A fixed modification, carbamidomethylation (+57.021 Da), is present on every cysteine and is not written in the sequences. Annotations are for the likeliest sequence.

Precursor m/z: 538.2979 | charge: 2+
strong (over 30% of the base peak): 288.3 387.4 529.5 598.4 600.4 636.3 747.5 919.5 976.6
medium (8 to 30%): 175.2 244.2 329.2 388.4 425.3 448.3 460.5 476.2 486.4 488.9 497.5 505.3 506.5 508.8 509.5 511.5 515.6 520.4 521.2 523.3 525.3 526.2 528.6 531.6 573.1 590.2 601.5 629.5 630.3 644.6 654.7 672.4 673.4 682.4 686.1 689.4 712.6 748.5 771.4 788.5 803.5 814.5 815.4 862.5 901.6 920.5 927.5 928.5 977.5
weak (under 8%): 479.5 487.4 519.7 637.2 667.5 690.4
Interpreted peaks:
175.2,y1
288.3,y2
329.2,b4
387.4,y3
388.4,y3+i
448.3,a5
460.5,y8²⁺
486.4,y4
487.4,y4+i
488.9,y9²⁺
529.5,precursor-H2O²⁺
590.2,b6
600.4,y5
601.5,y5+i
672.4,b7-NH3
673.4,b7-NH3+i
689.4,b7
690.4,b7+i
747.5,y6
748.5,y6+i
771.4,b8-NH3
788.5,b8
862.5,y7
901.6,b9
919.5,y8
920.5,y8+i
976.6,y9
977.5,y9+i
Sequences that fit:
* VGGDFNVVLR	firm, 99%
Modified residues: none
Molecular formula: C48H78N14O14
Precursor error: -0.9 ppm
Explained intensity: 53%
Cleavages seen: 9 of 9
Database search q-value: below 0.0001
Neutral mass: 1074.581 Da
Residues whose order the peaks leave open: none

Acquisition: Species of origin: Magallana gigas. The sample: material: gill mitochondria; extract: phosphoprotein-enriched mitochondrial proteins. Proteins were digested with trypsin. The fragments were produced by CID. Expect fragment mass errors of up to 0.5 m/z.